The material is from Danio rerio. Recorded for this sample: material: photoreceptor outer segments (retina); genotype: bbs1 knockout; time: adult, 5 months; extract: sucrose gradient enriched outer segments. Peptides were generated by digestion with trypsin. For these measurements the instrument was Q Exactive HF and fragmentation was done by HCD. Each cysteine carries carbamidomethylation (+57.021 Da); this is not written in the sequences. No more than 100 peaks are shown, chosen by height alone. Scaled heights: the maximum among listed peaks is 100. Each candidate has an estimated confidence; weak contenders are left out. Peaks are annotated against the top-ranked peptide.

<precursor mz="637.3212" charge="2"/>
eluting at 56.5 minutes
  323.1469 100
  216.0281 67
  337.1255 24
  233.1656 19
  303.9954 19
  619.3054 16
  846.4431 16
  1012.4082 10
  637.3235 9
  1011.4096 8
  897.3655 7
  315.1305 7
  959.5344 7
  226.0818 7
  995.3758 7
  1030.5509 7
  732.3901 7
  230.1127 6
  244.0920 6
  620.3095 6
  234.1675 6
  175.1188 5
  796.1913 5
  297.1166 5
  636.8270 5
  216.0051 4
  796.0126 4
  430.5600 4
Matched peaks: y1 at 175.1188 | b2-H2O at 226.0818 | b2 at 244.0920 | b3-H2O at 297.1166 | b3 at 315.1305 | y5 at 619.3054 | y5 isotope at 620.3095 | prec++ at 637.3235 | y6 at 732.3901 | y7 at 846.4431 | y8 at 959.5344 | y9 at 1030.5509
Best match: ENALNIVTDER
Estimated confidence: 85%
Runners-up: ENALNIVTEDR (5%)
Calculated monoisotopic mass: 1272.6310 Da | Precursor neutral mass: 1272.628 Da | Order not fixed by the main ion series: E1-N2, V7-E10